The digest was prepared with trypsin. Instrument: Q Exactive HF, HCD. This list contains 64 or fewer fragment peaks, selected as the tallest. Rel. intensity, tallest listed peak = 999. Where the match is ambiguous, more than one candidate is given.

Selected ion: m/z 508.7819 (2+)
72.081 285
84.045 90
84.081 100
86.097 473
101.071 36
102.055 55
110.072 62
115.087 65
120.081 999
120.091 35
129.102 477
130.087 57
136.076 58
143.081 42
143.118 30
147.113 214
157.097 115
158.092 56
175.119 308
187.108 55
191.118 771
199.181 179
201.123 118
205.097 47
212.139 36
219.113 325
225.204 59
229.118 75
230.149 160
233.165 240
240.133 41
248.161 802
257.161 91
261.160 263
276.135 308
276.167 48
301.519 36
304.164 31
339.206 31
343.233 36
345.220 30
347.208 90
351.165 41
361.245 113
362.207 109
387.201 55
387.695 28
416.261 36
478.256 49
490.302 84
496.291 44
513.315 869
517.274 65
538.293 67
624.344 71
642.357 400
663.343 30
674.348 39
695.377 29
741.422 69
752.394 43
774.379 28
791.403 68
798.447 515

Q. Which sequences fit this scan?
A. AFGVEPAAVR [confident, 99%]

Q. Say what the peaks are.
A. 175.12 = y_1 | 416.26 = y_4 | 513.32 = y_5 | 257.16 = y_5^2 | 642.36 = y_6 | 741.42 = y_7 | 798.45 = y_8 | 219.11 = b_2 | 276.14 = b_3 | 158.09 = y_1-NH3 | 496.29 = y_5-NH3 | 624.34 = y_6-H2O | 191.12 = a_2 | 115.09 = internal AA-CO | 129.10 = internal GV-CO | 143.08 = internal AA | 157.10 = internal GV | 201.12 = internal VE-CO | 205.10 = internal FG | 229.12 = internal VE | 240.13 = internal PAA | 304.16 = internal FGV | 72.08 = imm(V) | 84.05 = imm(E-H2O) | 102.06 = imm(E) | 120.08 = imm(F)

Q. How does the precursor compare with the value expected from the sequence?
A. A theoretical m/z of 508.7798 puts the error at +4.1 ppm.

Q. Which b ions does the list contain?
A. b2 and b3.

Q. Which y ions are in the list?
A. y1, y4, y5, y6, y7 and y8.

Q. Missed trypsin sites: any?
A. Count: 0.